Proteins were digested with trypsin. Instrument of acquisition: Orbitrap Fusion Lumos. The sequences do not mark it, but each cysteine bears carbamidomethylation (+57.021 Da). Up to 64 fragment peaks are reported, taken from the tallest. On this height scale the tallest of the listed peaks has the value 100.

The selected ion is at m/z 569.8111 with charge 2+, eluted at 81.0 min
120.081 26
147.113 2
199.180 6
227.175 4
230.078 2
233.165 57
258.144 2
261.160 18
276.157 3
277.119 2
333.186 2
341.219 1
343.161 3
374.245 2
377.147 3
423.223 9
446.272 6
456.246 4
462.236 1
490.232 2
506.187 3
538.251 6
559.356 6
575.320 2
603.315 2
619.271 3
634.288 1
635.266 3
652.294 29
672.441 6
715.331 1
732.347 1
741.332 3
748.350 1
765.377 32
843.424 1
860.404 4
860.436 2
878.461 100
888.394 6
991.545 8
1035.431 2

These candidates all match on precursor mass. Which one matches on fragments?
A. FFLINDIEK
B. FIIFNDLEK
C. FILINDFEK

Result: C, FILINDFEK. Matching b and y ions: 3 for A, 7 for B and 10 for C.

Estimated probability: 99%
Annotated peaks: Imm-F 120.081 | y1 147.113 | IL-CO internal 199.180 | IL internal 227.175 | ND internal 230.078 | a2 233.165 | y2-H2O 258.144 | b2 261.160 | y2 276.157 | FE internal 277.119 | LIN internal 341.219 | IND internal 343.161 | b3 374.245 | NDF internal 377.147 | y3 423.223 | LIND internal 456.246 | INDF internal 490.232 | NDFE internal 506.187 | y4 538.251 | y5-H2O 634.288 | y5-NH3 635.266 | y5 652.294 | y6-NH3 748.350 | y6 765.377 | y7 878.461 | y8 991.545
Looks chimeric with: FGVHGENFM(ox)ILLASR/3 at m/z 569.63, with y3 333.186 | y4 446.272 | y5 559.356 | y6 672.441 | b7 741.332 | b8 888.394 | b9 1035.431